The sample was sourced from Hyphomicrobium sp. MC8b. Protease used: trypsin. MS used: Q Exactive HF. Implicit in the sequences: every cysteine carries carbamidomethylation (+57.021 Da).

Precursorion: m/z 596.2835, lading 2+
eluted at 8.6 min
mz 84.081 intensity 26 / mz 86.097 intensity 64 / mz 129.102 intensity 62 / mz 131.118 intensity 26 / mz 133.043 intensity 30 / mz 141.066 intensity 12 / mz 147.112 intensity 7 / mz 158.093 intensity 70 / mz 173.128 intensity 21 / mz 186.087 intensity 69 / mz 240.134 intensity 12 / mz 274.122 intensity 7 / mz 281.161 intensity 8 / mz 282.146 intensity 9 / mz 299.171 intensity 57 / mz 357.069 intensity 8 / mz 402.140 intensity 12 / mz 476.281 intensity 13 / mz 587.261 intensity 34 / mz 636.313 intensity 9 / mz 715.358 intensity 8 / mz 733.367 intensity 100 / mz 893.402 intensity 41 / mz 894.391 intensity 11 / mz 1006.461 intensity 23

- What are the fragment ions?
  733.37: y7 | 158.09: a2 | 186.09: b2 | 86.10: imm L/I | 129.10: y1-H2O | 299.17: b3 | 893.40: y8 | 587.26: internal-PCGSGK | 133.04: imm C(cam) | 84.08: imm K-NH3 | 476.28: y5 | 636.31: y6 | 282.15: b3-NH3 | 281.16: b3-H2O | 715.36: y7-H2O | 274.12: internal-LC | 147.11: y1

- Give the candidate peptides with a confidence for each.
  NALCPCGSGKK
Estimated probability: 99%

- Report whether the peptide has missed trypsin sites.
  Yes: after K10 (1 in all).

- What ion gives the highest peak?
  At m/z 733.367: y7, corresponding to the last 7 residues (PCGSGKK), charge 1+.

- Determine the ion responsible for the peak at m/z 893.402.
  m/z 893.402, ion y8, the last 8 residues (CPCGSGKK), charge 1+.

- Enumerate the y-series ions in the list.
  y1, y5, y6, y7 and y8.